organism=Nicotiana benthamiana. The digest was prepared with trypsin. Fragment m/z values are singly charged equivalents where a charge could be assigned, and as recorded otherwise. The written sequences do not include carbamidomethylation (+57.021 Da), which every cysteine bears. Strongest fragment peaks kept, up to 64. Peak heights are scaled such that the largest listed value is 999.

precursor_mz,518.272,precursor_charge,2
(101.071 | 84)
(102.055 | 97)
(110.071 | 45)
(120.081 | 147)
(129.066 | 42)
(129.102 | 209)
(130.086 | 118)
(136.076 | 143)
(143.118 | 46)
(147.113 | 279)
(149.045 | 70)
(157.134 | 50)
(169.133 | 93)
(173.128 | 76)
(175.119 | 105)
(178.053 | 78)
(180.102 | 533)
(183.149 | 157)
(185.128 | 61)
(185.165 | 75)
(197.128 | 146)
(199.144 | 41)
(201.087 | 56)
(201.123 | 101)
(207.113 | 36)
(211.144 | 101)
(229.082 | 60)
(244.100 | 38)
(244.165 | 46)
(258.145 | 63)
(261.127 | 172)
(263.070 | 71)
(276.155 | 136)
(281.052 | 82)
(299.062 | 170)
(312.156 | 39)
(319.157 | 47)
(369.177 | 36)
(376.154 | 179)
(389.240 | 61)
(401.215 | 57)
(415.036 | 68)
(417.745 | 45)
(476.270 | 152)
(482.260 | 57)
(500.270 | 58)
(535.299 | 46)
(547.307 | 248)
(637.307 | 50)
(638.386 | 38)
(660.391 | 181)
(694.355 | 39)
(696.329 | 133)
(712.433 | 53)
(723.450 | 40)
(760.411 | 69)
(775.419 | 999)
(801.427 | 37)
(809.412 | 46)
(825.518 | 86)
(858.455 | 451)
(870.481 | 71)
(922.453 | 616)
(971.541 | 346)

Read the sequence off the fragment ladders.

In neutral form, the 2+ precursor at m/z 518.272 has a mass of 1034.529 Da.

Start at 19.018 (water plus a proton) and follow the y series from the C-terminus:
y1 147.113: +128.095 = K
y2 276.155: +129.042 = E
y3 389.240: +113.085 = L/I
y4 476.270: +87.030 = S
y5 547.307: +71.037 = A
y6 660.391: +113.084 = L/I
y7 775.419: +115.028 = D
y8 922.453: +147.034 = M(+15.99)
The whole peptide (MH+) lies 113.08 above the last y ion, matching L/I

Here is the b series, read from the N-terminus and starting from a proton (1.007):
b2 261.127: +260.120 = a gap, perhaps L/I + M(+15.99), or P + Y
b3 376.154: +115.027 = D

IM[Oxidation]DIASLEK is the matched peptide, and its calculated mass is 1034.532 Da. The masses do not tell L from I, so that choice is not read from the ladders.

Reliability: very high
Annotated peaks: 775.419 y7, 922.453 y8, 858.455 y8-CH4SO, 147.113 y1, 547.307 y5, 129.102 y1-H2O, 660.391 y6, 376.154 b3, 261.127 b2, 476.270 y4, 197.128 b2-CH4SO, 276.155 y2, 130.086 y1-NH3, 102.055 immonium E, 258.145 y2-H2O, 389.240 y3, 312.156 b3-CH4SO